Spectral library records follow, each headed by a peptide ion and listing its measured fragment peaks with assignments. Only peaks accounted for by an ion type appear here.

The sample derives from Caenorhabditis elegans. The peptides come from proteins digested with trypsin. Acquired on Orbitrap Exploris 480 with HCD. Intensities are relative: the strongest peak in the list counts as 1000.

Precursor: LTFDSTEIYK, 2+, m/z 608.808
| 120.0801 | 830 | (imm F)
| 129.1015 | 266 | (y1-18)
| 130.0856 | 166 | (y1-17)
| 136.0752 | 275 | (imm Y)
| 147.1120 | 310 | (y1)
| 187.1431 | 764 | (a2)
| 197.1281 | 152 | (b2-18)
| 215.1378 | 453 | (b2)
| 310.1751 | 217 | (y2)
| 423.2579 | 140 | (y3)
| 740.3776 | 335 | (y6)
| 855.4038 | 624 | (y7)
| 1002.4756 | 1000 | (y8)
| 1103.5192 | 311 | (y9)
Assignment confidence: 99%